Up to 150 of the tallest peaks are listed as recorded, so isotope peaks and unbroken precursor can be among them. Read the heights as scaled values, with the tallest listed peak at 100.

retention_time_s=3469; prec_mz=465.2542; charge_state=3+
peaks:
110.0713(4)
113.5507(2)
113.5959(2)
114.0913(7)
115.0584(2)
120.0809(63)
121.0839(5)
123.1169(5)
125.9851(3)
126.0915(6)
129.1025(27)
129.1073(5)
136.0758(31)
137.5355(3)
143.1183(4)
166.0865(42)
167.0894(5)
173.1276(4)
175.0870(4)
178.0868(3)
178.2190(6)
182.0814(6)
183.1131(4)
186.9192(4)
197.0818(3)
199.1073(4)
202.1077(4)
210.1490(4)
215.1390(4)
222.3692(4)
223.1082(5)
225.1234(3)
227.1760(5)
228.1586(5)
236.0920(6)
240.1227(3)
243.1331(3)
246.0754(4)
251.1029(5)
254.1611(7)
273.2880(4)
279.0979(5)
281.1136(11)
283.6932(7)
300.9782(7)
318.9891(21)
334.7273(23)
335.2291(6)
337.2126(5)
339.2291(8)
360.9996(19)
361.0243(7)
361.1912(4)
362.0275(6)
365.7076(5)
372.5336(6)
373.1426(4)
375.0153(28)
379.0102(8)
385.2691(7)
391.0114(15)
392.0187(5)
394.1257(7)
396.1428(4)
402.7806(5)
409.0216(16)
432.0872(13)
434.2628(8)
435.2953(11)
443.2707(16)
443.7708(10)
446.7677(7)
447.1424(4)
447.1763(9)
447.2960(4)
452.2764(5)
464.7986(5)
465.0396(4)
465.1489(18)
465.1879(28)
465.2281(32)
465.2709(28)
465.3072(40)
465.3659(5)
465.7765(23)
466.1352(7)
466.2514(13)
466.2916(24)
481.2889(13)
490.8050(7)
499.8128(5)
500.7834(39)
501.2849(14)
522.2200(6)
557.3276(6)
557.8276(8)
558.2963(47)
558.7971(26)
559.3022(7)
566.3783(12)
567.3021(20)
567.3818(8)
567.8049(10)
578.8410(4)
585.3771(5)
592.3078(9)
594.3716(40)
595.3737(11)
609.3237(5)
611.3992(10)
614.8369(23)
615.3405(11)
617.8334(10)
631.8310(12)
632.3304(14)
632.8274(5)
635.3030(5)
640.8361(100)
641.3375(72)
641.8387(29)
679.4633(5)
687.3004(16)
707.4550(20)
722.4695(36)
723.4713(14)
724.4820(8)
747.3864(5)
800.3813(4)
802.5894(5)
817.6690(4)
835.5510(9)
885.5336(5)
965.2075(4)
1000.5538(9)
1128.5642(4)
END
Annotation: 166.09 y1 | 281.11 y2 | 396.14 y3 | 687.30 y5 | 800.38 y6 | 592.31 y9++ | 640.84 y10++ | 594.37 b5 | 707.46 b6 | 835.55 b7 | 499.81 b8++ | 557.33 b9++ | 614.84 b10++ | 631.83 y10-H2O++ | 632.33 y10-NH3++ | 490.81 b8-H2O++ | 566.38 a5 | 679.46 a6 | 394.13 int(YDD) | 481.29 int(PRQV) | 522.22 int(KYDD) | 722.47 int(PRQVLK) | 120.08 imm(F) | 136.08 imm(Y) | 121.08 imm(F) 13C | 167.09 y1 13C | 557.83 b9++ 13C | 567.38 a5 13C | 595.37 b5 13C | 615.34 b10++ 13C | 632.83 y10-NH3++ 13C | 641.34 y10++ 13C | 641.84 y10++ 13C2 | 723.47 int(PRQVLK) 13C
Hits:
1. IPRQVLKYDDF - 98%
PTMs: none
Chemical formula: C65H100N16O18
Monoisotopic mass: 1392.7402 Da
Bond coverage: 8 of 10
Source protein: Rho GTPase-activating protein 1 (ARHGAP1, Q07960)
Protein positions: 206-216
Order not fixed by the main ion series: R3-V5

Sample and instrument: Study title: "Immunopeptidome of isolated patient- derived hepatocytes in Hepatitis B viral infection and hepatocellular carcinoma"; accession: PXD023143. Biological source: Homo sapiens. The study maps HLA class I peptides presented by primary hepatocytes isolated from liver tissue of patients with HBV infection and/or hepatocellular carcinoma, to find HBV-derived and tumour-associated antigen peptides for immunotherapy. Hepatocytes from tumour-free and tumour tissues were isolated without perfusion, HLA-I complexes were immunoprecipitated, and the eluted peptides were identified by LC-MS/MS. The spectra come from peptides that were not subjected to protease digestion. The instrument in this experiment was Orbitrap Fusion Lumos; ions were fragmented by HCD.